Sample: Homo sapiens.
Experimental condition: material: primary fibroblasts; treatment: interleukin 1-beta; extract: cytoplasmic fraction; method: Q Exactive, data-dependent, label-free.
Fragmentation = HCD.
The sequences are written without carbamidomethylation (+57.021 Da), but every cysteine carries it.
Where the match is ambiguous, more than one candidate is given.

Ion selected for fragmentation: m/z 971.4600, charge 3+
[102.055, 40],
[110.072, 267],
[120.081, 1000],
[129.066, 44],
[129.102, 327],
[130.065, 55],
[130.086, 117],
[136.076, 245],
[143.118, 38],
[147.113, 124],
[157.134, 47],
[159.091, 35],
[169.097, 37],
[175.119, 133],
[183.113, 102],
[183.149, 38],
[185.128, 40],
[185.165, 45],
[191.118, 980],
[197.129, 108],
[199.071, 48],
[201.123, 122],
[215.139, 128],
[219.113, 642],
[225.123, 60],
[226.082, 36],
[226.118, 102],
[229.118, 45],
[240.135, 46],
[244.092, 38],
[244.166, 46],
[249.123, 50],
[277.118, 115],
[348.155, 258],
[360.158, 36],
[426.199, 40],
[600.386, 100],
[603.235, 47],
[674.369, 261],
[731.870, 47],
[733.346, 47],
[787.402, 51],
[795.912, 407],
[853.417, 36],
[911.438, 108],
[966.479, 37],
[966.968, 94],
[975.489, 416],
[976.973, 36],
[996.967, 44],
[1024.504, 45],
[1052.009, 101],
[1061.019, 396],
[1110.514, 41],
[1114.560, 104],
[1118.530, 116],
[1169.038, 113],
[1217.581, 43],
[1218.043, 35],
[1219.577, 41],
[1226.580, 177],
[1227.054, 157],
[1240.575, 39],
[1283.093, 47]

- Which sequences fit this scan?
  AFELDTDGNPFDQDIYGREELRSPK
Posterior probability: 0.99

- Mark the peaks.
  147.113: y1
244.166: y2
600.386: y5
674.369: y11^2
795.912: y13^2
853.417: y14^2
975.489: y16^2
1061.019: y18^2
1118.530: y19^2
1169.038: y20^2
1226.580: y21^2
1283.093: y22^2
219.113: b2
348.155: b3
129.102: y1-H2O
130.086: y1-NH3
787.402: y13-NH3^2
966.479: y16-H2O^2
966.968: y16-NH3^2
1052.009: y18-H2O^2
1217.581: y21-H2O^2
1218.043: y21-NH3^2
191.118: a2
201.123: int LD-CO
229.118: int LD
244.092: int DQ
249.123: int FE-CO
277.118: int FE
360.158: int PFD
102.055: E immonium
120.081: F immonium
136.076: Y immonium

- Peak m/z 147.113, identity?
  The peak at m/z 147.113 is assigned to y1, which represents the last residue (K), charge 1+.

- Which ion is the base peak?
  Peak at m/z 120.081, assigned F immonium: the immonium ion of phenylalanine.

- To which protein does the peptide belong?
  Serpin H1 (SERPINH1, P50454), residues 356 to 380.